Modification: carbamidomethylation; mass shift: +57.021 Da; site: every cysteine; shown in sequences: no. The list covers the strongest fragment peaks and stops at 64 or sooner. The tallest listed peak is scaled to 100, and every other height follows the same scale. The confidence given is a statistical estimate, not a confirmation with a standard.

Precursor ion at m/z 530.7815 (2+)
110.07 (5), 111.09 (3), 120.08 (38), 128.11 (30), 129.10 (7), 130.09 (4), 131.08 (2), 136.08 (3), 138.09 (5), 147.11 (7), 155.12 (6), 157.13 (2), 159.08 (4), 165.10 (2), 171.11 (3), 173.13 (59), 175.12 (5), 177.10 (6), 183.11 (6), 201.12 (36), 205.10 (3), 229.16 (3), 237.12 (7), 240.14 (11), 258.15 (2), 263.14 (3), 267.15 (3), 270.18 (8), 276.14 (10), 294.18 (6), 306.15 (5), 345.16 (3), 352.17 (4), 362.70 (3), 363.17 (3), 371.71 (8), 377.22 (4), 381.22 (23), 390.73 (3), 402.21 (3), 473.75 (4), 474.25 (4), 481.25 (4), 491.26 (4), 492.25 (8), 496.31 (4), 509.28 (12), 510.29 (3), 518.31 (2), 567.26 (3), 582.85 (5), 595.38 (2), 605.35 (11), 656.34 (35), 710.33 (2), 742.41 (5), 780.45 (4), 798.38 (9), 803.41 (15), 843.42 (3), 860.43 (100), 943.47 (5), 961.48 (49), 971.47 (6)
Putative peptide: VTGFFQSFK
P(correct): 99%
Next best: nothing close
Elemental formula: C52H73N11O13 | Theoretical neutral mass: 1059.5389 Da | Precursor mass error: +9.0 ppm | Intensity explained: 72% | Bond coverage: 8 of 8 | Organism: Homo sapiens | Residues the ladder does not order: none
Identified fragments: y1 (147.11), y2 (294.18), y3 (381.22), y4 (509.28), y5 (656.34), y6 (803.41), y6++ (402.21), y7 (860.43), y8 (961.48), y8++ (481.25), b2 (201.12), b3 (258.15), y1-H2O (129.10), y1-NH3 (130.09), y4-H2O (491.26), y4-NH3 (492.25), y8-H2O (943.47), b2-H2O (183.11), b3-H2O (240.14), a2 (173.13), internal TG-CO (131.08), internal TG (159.08), internal GF-CO (177.10), internal GF (205.10), internal FQ (276.14), internal TGF (306.15), internal GFF (352.17), F immonium (120.08)

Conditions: This one is from Homo sapiens. Fragmentation | HCD.